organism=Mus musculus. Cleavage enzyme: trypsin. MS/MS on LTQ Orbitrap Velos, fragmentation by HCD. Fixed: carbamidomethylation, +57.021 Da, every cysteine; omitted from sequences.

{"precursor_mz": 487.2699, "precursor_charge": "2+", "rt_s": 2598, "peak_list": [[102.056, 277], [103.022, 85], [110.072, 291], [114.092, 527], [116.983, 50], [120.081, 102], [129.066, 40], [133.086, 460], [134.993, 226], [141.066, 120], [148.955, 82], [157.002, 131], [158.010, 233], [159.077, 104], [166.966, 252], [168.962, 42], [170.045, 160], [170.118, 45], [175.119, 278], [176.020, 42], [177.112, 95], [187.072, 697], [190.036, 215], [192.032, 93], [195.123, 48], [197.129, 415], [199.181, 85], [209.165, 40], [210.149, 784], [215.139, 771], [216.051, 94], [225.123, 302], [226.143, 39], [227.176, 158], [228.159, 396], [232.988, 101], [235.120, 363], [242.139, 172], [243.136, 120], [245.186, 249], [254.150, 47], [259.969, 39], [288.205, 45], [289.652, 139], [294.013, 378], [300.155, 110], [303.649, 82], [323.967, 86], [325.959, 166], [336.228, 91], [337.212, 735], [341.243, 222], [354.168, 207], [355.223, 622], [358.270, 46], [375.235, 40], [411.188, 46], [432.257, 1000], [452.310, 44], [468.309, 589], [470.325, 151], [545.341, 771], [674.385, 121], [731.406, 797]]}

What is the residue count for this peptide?
The peptide has 9 residues.

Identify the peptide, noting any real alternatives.
ELGELGSLR, probability 99%

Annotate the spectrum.
y(1) (175.119) | y(2) (288.205) | y(3) (375.235) | y(4) (432.257) | y(5) (545.341) | y(6) (674.385) | y(7) (731.406) | b(2) (243.136) | b(3) (300.155) | b(2)-H2O (225.123) | b(4)-H2O (411.188) | a(1) (102.056) | a(2) (215.139)

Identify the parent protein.
Nuclear mitotic apparatus protein 1 (Numa1, E9Q7G0), residues 1401 to 1409.

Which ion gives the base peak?
m/z 432.257 is identified as y(4), representing the last 4 residues (GSLR), charge 1+.